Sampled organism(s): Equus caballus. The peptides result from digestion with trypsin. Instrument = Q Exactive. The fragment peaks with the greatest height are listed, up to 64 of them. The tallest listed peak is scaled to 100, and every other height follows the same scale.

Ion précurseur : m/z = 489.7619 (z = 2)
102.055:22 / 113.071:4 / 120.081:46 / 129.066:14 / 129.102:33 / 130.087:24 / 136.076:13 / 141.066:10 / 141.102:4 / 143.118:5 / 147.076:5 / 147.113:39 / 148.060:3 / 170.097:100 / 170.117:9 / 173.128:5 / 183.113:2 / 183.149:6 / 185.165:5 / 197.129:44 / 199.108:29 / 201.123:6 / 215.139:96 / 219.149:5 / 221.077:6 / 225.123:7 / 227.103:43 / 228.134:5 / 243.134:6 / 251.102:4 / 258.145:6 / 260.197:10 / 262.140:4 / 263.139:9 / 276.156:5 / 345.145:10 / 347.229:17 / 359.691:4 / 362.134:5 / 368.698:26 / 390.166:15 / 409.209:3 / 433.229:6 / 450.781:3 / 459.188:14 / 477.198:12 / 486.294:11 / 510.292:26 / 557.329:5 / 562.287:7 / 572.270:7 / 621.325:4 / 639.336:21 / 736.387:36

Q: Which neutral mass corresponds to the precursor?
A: With 1.00728 as the proton mass, (m/z − 1.00728) × 2 = 977.509 Da.

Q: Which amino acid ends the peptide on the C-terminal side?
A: Lysine [K].

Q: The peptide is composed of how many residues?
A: It has 8 residues.

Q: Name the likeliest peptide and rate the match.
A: ELPEYSLK, 0.99

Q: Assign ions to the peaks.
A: [(147.113, "y1"), (260.197, "y2"), (347.229, "y3"), (510.292, "y4"), (639.336, "y5"), (736.387, "y6"), (368.698, "y6++"), (243.134, "b2"), (129.102, "y1-H2O"), (130.087, "y1-NH3"), (621.325, "y5-H2O"), (359.691, "y6-H2O++"), (225.123, "b2-H2O"), (102.055, "a1"), (215.139, "a2"), (173.128, "int SL-CO"), (183.113, "int SL-H2O"), (199.108, "int PE-CO"), (201.123, "int SL"), (227.103, "int PE"), (251.102, "int YS"), (390.166, "int PEY"), (477.198, "int PEYS"), (136.076, "imm(Y)")]

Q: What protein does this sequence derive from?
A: Vitamin D-binding protein (GC, F6T0P6), residues 291 to 298.